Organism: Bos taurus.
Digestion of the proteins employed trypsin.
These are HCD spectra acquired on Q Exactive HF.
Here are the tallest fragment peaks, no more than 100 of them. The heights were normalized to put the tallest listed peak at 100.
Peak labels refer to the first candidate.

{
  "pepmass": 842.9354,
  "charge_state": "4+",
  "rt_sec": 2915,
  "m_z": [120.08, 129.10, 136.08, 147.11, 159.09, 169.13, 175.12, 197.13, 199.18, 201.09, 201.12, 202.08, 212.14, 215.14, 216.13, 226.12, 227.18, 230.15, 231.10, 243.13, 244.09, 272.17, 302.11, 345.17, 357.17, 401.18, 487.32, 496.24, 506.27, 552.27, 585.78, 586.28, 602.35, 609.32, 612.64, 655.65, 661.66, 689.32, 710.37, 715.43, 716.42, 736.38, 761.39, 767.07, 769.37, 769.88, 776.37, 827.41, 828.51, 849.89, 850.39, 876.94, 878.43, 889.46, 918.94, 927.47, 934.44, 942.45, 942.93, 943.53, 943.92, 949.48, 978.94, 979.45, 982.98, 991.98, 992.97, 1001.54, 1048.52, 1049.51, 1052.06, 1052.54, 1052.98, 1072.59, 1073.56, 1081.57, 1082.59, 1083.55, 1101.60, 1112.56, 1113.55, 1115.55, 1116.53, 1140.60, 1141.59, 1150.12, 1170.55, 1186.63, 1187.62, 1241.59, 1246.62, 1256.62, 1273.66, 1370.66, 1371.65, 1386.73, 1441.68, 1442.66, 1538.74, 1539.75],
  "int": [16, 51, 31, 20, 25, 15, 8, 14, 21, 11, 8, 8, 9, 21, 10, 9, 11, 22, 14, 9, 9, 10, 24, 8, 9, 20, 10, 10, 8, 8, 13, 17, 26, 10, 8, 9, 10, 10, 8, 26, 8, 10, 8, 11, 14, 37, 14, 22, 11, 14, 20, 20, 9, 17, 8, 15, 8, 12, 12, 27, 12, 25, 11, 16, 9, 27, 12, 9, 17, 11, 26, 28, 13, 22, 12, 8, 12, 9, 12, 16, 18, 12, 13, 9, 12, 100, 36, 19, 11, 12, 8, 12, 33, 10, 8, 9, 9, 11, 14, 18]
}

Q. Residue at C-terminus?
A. It is lysine (K).

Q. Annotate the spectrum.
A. 147.11 (y1 +K) | 487.32 (y4 +QLV) | 602.35 (y5 +D) | 715.43 (y6 +L) | 828.51 (y7 +L) | 1072.59 (y9 +ED) | 1186.63 (y10 +N) | 1273.66 (y11 +S) | 1386.73 (y12 +L) | 230.15 (b2 +KT) | 345.17 (b3 +D) | 827.41 (b14++) | 876.94 (b15++ +V) | 927.47 (b16++ +T) | 991.98 (b17++ +E) | 661.66 (b17+++) | 1048.52 (b18++ +L) | 1441.68 (b25++) | 129.10 (y1-H2O) | 1256.62 (y11-NH3) | 212.14 (b2-H2O) | 761.39 (b13-NH3++) | 918.94 (b16-NH3++) | 982.98 (b17-H2O++) | 1083.55 (b19-NH3++)

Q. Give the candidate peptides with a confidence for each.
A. KTDKPRPEDKDDLDVTELSNEDLLDQLVK (99%)

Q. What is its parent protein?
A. Thymopoietin (TMPO, F1MCA8), residues 98 to 126.

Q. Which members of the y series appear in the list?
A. y1, y4, y5, y6, y7, y9, y10, y11 and y12.

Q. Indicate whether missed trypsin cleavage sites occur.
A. Missed sites: 2, after K1 and K10.

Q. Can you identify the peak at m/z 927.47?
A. m/z 927.47 is b16++: the first 16 residues (KTDKPRPEDKDDLDVT), charge 2+.